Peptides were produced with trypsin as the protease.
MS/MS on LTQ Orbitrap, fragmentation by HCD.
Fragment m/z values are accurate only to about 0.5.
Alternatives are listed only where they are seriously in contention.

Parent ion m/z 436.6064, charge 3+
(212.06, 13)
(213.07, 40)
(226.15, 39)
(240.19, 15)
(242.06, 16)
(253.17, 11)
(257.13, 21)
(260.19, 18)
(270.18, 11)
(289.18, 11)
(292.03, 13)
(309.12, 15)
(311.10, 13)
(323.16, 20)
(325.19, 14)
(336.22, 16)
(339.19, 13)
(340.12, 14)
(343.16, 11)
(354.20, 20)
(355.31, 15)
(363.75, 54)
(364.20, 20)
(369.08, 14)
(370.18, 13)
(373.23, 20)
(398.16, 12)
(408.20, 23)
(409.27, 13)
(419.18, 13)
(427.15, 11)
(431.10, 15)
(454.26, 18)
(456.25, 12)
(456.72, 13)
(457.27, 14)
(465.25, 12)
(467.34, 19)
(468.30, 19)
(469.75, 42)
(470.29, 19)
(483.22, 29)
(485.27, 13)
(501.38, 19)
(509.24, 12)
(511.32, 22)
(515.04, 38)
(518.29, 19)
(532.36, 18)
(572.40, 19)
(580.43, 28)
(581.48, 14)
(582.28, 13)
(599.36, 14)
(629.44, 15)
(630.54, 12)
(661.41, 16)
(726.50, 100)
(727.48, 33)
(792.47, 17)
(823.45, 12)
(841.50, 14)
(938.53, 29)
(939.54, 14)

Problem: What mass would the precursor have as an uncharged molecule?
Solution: 1306.797 Da, i.e. (m/z − 1.00728) × 3.

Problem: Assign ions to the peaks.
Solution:
260.19,y2 +LK
373.23,y3 +L
501.38,y4 +K
629.44,y5 +K
726.50,y6 +P
363.75,y6^2
841.50,y7 +D
938.53,y8 +P
469.75,y8^2
467.34,b5
340.12,b7^2 +DP
727.48,y6 isotope
939.54,y8 isotope

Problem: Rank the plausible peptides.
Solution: LAANPDPKKLLK
Certainty: 99%

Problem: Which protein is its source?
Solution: Elongin-A (ELOA, Q14241), residues 17 to 28.